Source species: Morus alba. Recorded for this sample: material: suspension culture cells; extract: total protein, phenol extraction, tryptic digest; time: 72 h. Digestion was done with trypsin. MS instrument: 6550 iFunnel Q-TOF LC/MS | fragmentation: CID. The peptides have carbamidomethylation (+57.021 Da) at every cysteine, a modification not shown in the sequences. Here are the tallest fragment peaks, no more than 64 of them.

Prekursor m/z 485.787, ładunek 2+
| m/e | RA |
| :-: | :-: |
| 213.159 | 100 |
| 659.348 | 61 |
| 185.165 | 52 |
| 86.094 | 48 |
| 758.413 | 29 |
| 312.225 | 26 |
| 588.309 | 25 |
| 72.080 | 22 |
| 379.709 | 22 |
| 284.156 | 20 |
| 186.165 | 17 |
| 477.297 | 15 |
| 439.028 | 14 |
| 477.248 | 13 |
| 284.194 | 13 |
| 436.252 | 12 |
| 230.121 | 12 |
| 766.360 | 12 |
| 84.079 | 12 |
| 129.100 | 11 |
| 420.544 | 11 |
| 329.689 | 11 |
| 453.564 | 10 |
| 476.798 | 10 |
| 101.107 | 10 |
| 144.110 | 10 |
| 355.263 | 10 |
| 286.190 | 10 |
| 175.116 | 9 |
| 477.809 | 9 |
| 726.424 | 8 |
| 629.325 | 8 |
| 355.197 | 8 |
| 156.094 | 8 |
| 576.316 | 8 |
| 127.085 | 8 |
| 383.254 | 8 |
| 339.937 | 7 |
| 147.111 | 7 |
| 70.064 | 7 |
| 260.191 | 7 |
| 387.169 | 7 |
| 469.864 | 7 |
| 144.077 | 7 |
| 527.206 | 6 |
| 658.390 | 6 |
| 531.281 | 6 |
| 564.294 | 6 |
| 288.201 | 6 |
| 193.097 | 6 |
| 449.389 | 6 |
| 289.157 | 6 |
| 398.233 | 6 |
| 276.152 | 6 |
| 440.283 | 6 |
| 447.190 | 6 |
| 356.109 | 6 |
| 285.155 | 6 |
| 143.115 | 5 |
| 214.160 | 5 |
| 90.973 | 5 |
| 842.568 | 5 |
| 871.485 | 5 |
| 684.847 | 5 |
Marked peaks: 175.116 (y1), 531.281 (y5), 588.309 (y6), 659.348 (y7), 758.413 (y8), 379.709 (y8^2), 871.485 (y9), 436.252 (y9^2), 213.159 (b2), 312.225 (b3), 440.283 (b5), 185.165 (a2), 284.194 (LVA internal), 285.155 (VAGG internal), 72.080 (V immonium), 86.094 (L/I immonium)
Suggested sequence: VLVAGGLGER, confident
Mods: none; Formula: C42H75N13O13; Explained intensity: 52%; Source protein: UDP-sugar pyrophospharylase (L484_003831, W9QCQ5); Protein positions: 111-120; Observed mass: 969.559 Da; Specificity: one end was not made by the enzyme